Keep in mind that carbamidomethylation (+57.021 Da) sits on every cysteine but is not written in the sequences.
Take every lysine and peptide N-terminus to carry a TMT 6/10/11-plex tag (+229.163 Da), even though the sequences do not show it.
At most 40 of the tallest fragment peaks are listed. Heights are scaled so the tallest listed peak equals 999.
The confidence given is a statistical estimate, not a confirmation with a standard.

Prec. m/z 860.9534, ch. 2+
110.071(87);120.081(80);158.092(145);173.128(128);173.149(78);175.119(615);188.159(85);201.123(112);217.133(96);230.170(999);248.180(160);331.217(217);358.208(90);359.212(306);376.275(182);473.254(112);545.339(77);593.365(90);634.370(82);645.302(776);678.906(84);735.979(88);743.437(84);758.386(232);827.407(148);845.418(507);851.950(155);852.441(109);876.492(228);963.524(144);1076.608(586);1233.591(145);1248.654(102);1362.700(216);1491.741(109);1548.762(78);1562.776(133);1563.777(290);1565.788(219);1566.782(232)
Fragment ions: 175.119: y1 | 545.339: y5 | 876.492: y8 | 963.524: y9 | 1076.608: y10 | 1248.654: y12 | 1362.700: y13 | 359.212: b1 | 473.254: b2 | 645.302: b4 | 758.386: b5 | 845.418: b6 | 1233.591: b10 | 158.092: y1-NH3 | 358.208: y3-NH3 | 827.407: b6-H2O | 331.217: a1 | 851.950: precursor-H2O 2+ | 852.441: precursor-NH3 2+ | 173.128: LS-CO internal | 201.123: LS internal | 120.081: imm(F) | 230.170: intact tag
Assignment: ENGDLSPFSGISLR
Certainty: 99%
Could also be: none close
Explained intensity: 74%
Species: Mus musculus
Precursor neutral mass: 1719.892 Da
Residues the ladder does not order: G3-D4, P7-S9, I11-L13

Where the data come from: The sample originates from Mus musculus. Sample conditions: material: primary lung fibroblasts; tmt channels: control, hypoosmotic, hyperosmotic, low temperature, high temperature (duplicates) mixed in one run. The proteins underwent trypsin digestion. Instrument and fragmentation method: Q Exactive, HCD.